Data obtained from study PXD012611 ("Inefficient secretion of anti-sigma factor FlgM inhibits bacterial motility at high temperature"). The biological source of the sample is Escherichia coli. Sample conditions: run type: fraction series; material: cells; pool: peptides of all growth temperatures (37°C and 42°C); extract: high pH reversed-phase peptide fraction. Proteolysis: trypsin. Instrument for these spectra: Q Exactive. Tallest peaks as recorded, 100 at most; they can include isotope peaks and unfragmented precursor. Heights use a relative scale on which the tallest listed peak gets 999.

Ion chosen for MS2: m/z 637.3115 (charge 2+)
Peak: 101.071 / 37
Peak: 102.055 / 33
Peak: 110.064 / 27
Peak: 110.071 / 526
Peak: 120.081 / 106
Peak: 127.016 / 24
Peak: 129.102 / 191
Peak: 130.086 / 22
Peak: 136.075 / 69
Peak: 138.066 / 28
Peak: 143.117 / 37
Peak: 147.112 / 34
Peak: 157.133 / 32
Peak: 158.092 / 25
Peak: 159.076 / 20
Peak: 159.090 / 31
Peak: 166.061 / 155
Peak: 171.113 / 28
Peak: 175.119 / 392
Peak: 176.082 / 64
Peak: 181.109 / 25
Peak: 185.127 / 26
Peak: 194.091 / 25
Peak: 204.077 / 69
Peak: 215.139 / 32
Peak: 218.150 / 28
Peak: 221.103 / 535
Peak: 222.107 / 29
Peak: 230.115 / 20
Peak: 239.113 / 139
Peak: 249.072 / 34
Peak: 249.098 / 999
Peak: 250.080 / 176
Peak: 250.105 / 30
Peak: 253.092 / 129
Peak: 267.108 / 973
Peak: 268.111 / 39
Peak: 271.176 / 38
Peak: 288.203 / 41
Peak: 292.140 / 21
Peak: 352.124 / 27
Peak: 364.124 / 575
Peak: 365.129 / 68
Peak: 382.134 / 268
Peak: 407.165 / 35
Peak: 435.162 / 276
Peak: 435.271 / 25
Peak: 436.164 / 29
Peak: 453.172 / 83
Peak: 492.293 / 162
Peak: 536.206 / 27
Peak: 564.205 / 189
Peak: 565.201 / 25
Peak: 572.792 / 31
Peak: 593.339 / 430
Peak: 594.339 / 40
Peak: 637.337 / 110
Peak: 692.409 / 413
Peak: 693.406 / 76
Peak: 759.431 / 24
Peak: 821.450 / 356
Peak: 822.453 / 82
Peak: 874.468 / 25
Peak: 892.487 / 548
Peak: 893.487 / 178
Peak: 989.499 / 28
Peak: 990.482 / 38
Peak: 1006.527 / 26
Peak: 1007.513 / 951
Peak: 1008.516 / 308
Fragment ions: a1 at 102.055 | imm. H at 110.071 | imm. F at 120.081 | y1-NH3 at 158.092 | internal-TG at 159.076 | y1 at 175.119 | a2 at 239.113 | b2-H2O at 249.098 | internal-HN(deam) at 253.092 | b2 at 267.108 | b2 13C at 268.111 | y2-NH3 at 271.176 | y2 at 288.203 | b3-H2O at 364.124 | b3-H2O 13C at 365.129 | b3 at 382.134 | b4-H2O at 435.162 | y3 at 435.271 | b4-H2O 13C at 436.164 | b4 at 453.172 | y4 at 492.293 | b5-H2O at 564.205 | y10^2 at 572.792 | y5 at 593.339 | y5 13C at 594.339 | y6 at 692.409 | y6 13C at 693.406 | y7 at 821.450 | y7 13C at 822.453 | y8 at 892.487 | y8 13C at 893.487 | y9-H2O at 989.499 | y9-NH3 at 990.482 | y9 at 1007.513 | y9 13C at 1008.516
Sequence: EHN(deam)AEVTGFIR (prob. 99%)
Modified residues: deamidation on N3; Bond coverage: 10 of 10